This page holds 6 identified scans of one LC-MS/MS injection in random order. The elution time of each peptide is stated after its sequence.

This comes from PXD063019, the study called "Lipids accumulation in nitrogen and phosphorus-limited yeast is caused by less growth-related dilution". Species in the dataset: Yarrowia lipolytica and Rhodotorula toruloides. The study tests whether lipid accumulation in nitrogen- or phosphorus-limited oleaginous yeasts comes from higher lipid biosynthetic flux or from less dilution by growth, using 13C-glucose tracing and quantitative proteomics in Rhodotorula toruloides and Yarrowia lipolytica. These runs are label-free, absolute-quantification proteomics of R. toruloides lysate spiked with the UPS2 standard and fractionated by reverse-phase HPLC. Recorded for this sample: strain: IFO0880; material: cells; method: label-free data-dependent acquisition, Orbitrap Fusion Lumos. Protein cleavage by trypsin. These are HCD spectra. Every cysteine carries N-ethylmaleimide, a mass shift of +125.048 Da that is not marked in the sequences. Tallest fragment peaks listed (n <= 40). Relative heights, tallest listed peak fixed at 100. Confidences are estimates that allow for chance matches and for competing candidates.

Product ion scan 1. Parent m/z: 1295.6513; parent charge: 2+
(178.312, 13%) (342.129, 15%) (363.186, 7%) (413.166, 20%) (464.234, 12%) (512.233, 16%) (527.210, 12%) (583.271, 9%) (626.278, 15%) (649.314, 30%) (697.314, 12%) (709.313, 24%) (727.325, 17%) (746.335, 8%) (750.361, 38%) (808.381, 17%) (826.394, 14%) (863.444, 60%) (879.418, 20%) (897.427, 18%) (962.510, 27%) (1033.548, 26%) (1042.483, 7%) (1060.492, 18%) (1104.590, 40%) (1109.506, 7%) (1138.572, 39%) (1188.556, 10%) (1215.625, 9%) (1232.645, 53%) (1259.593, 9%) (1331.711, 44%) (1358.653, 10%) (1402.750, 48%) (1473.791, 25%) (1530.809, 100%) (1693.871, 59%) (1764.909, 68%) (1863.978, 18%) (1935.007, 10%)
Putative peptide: SINPDEAVAYGAAVQAAVLTGQTSEK
Estimated confidence: 99%
Explained peaks: y3 = 363.186; y4 = 464.234; y6 = 649.314; y7 = 750.361; y8 = 863.444; y9 = 962.510; y10 = 1033.548; y11 = 1104.590; y12 = 1232.645; y13 = 1331.711; y14 = 1402.750; y15 = 1473.791; y16 = 1530.809; y17 = 1693.871; y18 = 1764.909; y19 = 1863.978; y20 = 1935.007; y23 2+ = 1138.572; b7 = 727.325; b8 = 826.394; b9 = 897.427; b10 = 1060.492; b12 = 1188.556; b13 = 1259.593; b14 = 1358.653; y12-NH3 = 1215.625; b7-H2O = 709.313; b8-H2O = 808.381; b9-H2O = 879.418; b10-H2O = 1042.483; int(PDE) = 342.129; int(PDEA) = 413.166; int(PDEAV) = 512.233; int(PDEAVA) = 583.271
Retention time: 82.5 min

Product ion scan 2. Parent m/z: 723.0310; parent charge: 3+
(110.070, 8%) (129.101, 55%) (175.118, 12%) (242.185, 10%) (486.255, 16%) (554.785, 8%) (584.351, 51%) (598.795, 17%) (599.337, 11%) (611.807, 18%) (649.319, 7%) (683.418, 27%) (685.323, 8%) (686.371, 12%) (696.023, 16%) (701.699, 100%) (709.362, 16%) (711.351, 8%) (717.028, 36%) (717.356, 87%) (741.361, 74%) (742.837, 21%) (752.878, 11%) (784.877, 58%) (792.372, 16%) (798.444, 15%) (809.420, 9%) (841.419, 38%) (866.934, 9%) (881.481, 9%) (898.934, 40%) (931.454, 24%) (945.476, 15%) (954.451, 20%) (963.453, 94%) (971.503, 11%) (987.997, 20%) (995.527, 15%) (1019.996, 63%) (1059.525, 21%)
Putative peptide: KLEDLSPSTHNM[Oxidation]DVPNVVR
Estimated confidence: 99%
Explained peaks: y1 = 175.118; y5 = 584.351; y6 = 683.418; y7 = 798.444; y8 = 945.476; y9 = 1059.525; y10 2+ = 598.795; y11 2+ = 649.319; y13 2+ = 741.361; y14 2+ = 784.877; y15 2+ = 841.419; y16 2+ = 898.934; y17 2+ = 963.453; y18 2+ = 1019.996; b2 = 242.185; b4 = 486.255; b5 = 599.337; b6 = 686.371; b9 = 971.503; b10 2+ = 554.785; b11 2+ = 611.807; b12 2+ = 685.323; b13 2+ = 742.837; b14 2+ = 792.372; y8-CH4SO = 881.481; y9-CH4SO = 995.527; y13-CH4SO 2+ = 709.362; y14-CH4SO 2+ = 752.878; y15-CH4SO 2+ = 809.420; y16-CH4SO 2+ = 866.934; y17-CH4SO 2+ = 931.454; y17-H2O 2+ = 954.451; y18-CH4SO 2+ = 987.997; prec-CH4SO 3+ = 701.699; prec-H2O 3+ = 717.028; prec-NH3 3+ = 717.356; imm H = 110.070
Retention time: 45.1 min

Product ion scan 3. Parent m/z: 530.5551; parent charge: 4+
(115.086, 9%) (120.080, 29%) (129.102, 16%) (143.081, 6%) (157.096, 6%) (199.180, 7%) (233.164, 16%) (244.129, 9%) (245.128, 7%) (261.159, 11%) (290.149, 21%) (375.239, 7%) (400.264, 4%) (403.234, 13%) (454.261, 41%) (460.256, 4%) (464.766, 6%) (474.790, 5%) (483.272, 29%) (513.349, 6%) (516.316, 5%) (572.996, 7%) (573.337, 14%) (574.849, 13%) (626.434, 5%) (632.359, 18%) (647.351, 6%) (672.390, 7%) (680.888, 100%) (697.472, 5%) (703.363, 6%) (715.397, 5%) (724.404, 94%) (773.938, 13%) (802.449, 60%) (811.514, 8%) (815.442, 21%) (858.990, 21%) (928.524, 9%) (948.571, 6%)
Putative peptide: AAFLLGVSPDSLHNALLRPK
Estimated confidence: 99%
Explained peaks: y3 = 400.264; y4 = 513.349; y5 = 626.434; y6 = 697.472; y6 3+ = 233.164; y7 = 811.514; y8 = 948.571; y8 2+ = 474.790; y10 2+ = 574.849; y11 2+ = 632.359; y12 2+ = 680.888; y12 3+ = 454.261; y13 2+ = 724.404; y13 3+ = 483.272; y14 2+ = 773.938; y15 2+ = 802.449; y16 2+ = 858.990; y16 3+ = 572.996; b2 = 143.081; b3 = 290.149; b4 = 403.234; b5 = 516.316; b6 = 573.337; y1-H2O = 129.102; y13-H2O 2+ = 715.397; b14-NH3 2+ = 703.363; a2 = 115.086; a4 = 375.239; int(GV) = 157.096; int(GVS) = 244.129; int(FL) = 261.159; imm F = 120.080
Retention time: 77.4 min

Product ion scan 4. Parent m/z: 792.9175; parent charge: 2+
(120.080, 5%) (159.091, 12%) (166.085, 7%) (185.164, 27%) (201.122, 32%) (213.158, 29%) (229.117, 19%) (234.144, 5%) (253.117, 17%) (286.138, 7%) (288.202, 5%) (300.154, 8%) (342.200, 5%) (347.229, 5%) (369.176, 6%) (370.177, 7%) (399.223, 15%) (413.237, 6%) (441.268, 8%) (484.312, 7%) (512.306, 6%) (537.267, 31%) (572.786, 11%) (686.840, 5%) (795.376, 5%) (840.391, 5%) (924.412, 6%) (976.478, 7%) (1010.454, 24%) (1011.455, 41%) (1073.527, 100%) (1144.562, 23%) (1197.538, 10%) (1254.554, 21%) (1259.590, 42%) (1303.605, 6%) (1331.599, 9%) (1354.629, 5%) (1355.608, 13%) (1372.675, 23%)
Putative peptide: VLLDAPCSGTGVISK
Estimated confidence: 99%
Explained peaks: y2 = 234.144; y3 = 347.229; y9 = 976.478; y10 = 1073.527; y10 2+ = 537.267; y11 = 1144.562; y11 2+ = 572.786; y12 = 1259.590; y13 = 1372.675; y13 2+ = 686.840; b2 = 213.158; b4 = 441.268; b5 = 512.306; a2 = 185.164; a5 = 484.312; int(IS) = 201.122; int(LD) = 229.117; int(LDA) = 300.154; int(LLD) = 342.200; int(LLDA) = 413.237
Retention time: 67.2 min

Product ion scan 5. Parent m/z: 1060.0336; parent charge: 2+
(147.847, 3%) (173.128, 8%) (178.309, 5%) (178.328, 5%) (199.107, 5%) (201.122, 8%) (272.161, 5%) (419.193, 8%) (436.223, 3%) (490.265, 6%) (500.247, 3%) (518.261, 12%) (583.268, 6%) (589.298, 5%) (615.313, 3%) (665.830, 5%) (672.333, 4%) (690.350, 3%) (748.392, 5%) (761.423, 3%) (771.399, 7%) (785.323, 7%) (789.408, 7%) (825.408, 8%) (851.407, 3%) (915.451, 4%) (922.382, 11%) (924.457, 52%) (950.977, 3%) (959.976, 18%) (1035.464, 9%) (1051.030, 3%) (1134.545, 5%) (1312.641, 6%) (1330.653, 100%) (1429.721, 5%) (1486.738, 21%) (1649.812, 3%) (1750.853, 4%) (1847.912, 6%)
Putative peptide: SIAPTYGVPVVLHSDHCAK
Estimated confidence: 99%
Explained peaks: y4 = 583.268; y6 = 785.323; y7 = 922.382; y8 = 1035.464; y11 = 1330.653; y11 2+ = 665.830; y12 = 1429.721; y13 = 1486.738; y14 = 1649.812; y14 2+ = 825.408; y15 = 1750.853; y16 = 1847.912; y16 2+ = 924.457; y17 2+ = 959.976; b2 = 201.122; b3 = 272.161; b7 = 690.350; b8 = 789.408; y11-H2O = 1312.641; y16-H2O 2+ = 915.451; y17-H2O 2+ = 950.977; b6-H2O = 615.313; b7-H2O = 672.333; b8-H2O = 771.399; a2 = 173.128; a8 = 761.423; prec-H2O 2+ = 1051.030; int(PT) = 199.107; int(PTYG) = 419.193; int(PTYGV) = 518.261
Retention time: 58.1 min

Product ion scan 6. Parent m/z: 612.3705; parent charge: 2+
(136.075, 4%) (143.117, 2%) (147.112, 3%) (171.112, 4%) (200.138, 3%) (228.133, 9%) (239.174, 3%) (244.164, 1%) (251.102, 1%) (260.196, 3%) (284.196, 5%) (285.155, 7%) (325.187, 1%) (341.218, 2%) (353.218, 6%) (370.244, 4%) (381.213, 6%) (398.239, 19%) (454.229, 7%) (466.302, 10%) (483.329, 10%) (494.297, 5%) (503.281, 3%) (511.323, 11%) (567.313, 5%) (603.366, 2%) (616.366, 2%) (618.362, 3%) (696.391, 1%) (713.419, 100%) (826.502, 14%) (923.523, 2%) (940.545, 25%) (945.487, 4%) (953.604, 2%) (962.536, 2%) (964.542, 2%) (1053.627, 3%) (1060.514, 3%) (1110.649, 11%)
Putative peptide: LGLNIPLNEIK
Estimated confidence: 99%
Explained peaks: y1 = 147.112; y2 = 260.196; y4 = 503.281; y5 = 616.366; y6 = 713.419; y7 = 826.502; y8 = 940.545; y9 = 1053.627; y10 = 1110.649; b2 = 171.112; b3 = 284.196; b4 = 398.239; b5 = 511.323; b9 = 964.542; y6-NH3 = 696.391; y8-NH3 = 923.523; b4-NH3 = 381.213; b5-NH3 = 494.297; a2 = 143.117; a4 = 370.244; a5 = 483.329; prec-H2O 2+ = 603.366; int(LN-CO) = 200.138; int(LN) = 228.133; int(GLN) = 285.155; int(NIP) = 325.187; int(LNI) = 341.218; int(PLNE) = 454.229; int(PLNEI) = 567.313
Retention time: 75.3 min